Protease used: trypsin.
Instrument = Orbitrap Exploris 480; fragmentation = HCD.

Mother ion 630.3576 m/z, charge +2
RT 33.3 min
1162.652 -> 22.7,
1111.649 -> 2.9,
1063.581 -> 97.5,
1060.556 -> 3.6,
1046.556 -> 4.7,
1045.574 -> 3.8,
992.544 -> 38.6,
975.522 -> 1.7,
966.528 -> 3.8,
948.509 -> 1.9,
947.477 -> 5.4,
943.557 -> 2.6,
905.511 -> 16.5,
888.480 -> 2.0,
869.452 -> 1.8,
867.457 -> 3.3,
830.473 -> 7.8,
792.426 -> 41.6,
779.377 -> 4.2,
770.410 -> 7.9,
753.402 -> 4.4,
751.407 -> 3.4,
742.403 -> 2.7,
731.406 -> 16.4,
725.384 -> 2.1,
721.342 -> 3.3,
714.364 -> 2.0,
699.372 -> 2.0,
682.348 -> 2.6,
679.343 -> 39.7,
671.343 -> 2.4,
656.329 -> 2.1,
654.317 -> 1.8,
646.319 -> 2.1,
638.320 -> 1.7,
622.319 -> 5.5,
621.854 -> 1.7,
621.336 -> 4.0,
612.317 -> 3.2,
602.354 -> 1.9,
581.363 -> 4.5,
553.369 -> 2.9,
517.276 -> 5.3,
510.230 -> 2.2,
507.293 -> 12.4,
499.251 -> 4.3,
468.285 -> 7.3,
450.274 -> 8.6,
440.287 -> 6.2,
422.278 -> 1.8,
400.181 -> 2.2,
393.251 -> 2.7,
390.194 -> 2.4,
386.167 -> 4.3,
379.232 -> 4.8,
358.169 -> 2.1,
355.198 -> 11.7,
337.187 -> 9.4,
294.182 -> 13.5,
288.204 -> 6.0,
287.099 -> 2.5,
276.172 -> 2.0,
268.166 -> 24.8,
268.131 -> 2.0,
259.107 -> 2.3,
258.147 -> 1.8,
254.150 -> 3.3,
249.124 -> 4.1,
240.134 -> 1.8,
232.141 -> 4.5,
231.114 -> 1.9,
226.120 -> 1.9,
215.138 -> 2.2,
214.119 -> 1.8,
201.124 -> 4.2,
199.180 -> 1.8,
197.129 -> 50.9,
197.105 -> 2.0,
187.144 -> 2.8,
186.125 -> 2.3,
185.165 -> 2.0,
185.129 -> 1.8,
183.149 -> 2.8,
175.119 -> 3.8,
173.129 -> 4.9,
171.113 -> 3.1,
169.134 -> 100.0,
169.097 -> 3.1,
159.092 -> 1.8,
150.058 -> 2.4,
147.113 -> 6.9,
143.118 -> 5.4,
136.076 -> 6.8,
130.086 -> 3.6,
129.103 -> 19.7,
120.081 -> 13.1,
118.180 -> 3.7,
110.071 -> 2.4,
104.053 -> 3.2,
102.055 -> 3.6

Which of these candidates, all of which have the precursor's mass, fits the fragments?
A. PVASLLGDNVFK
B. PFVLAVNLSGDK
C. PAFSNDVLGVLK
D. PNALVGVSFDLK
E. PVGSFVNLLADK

A - PVASLLGDNVFK. Totals of matched b and y ions: 18 for A, 2 for B, 3 for C, 2 for D and 5 for E.

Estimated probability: 99%
Fragment ions:
* 120.081 = F immonium
* 129.103 = y1-H2O
* 130.086 = y1-NH3
* 143.118 = VA-CO internal
* 147.113 = y1
* 169.134 = a2
* 171.113 = VA internal
* 173.129 = SL-CO internal
* 186.125 = NV-CO internal
* 197.129 = b2
* 201.124 = SL internal
* 214.119 = NV internal
* 240.134 = VAS-H2O internal
* 258.147 = VAS internal
* 268.166 = b3
* 276.172 = y2-H2O
* 287.099 = GDN internal
* 294.182 = y2
* 337.187 = b4-H2O
* 355.198 = b4
* 386.167 = GDNV internal
* 393.251 = y3
* 400.181 = LGDN internal
* 440.287 = a5
* 450.274 = b5-H2O
* 468.285 = b5
* 507.293 = y4
* 553.369 = a6
* 581.363 = b6
* 622.319 = y5
* 679.343 = y6
* 792.426 = y7
* 867.457 = b9
* 888.480 = y8-NH3
* 905.511 = y8
* 948.509 = b10-H2O
* 966.528 = b10
* 975.522 = y9-NH3
* 992.544 = y9
* 1045.574 = y10-H2O
* 1046.556 = y10-NH3
* 1063.581 = y10
* 1162.652 = y11